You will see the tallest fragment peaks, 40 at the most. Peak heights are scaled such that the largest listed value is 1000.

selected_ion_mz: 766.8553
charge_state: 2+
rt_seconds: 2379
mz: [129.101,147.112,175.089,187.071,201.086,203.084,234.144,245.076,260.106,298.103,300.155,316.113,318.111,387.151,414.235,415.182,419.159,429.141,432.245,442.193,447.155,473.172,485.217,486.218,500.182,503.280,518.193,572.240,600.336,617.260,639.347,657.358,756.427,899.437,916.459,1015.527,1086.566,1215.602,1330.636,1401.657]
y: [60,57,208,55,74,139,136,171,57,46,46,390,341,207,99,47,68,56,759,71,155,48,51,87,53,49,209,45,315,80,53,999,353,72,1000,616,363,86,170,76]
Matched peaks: y1 at 147.11, y2 at 234.14, y4 at 432.25, y5 at 503.28, y6 at 600.34, y7 at 657.36, y8 at 756.43, y9 at 916.46, y10 at 1015.53, y11 at 1086.57, y12 at 1215.60, y13 at 1330.64, y14 at 1401.66, b2 at 203.08, b3 at 318.11, b4 at 447.16, b5 at 518.19, b6 at 617.26, y1-H2O at 129.10, y4-H2O at 414.24, y7-H2O at 639.35, y9-NH3 at 899.44, b4-H2O at 429.14, b5-H2O at 500.18, a2 at 175.09, a4 at 419.16, AD internal at 187.07, EA internal at 201.09, DE internal at 245.08, VC(+57.02) internal at 260.11, ADE-H2O internal at 298.10, EAV internal at 300.16, ADE internal at 316.11, ADEA internal at 387.15, DEAV internal at 415.18
Candidate: MADEAVC(+57.02)VGPAPTSK (0.99)
PTMs: carbamidomethylation on C7
Calculated mass: 1531.7011 Da
Explained intensity: 96%
Backbone bonds with an ion: 13 of 14
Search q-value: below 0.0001
Protein match: Propionyl-CoA carboxylase alpha chain, mitochondrial (PCCA, P05165)
Taxon: Homo sapiens
Neutral mass: 1531.696 Da
Stretches of unproven order: P12-T13

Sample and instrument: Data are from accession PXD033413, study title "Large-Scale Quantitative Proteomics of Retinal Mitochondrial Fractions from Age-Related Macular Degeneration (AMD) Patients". This one is from Homo sapiens. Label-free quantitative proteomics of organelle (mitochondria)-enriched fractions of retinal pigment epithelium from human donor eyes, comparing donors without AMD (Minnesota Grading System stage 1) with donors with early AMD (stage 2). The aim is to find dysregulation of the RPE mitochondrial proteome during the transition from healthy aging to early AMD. Experimental condition: material: retinal pigment epithelium, organelle-enriched fraction; clinical group: early AMD (Minnesota Grading System stage 2). Proteolysis: trypsin. The instrument was Orbitrap Fusion Lumos.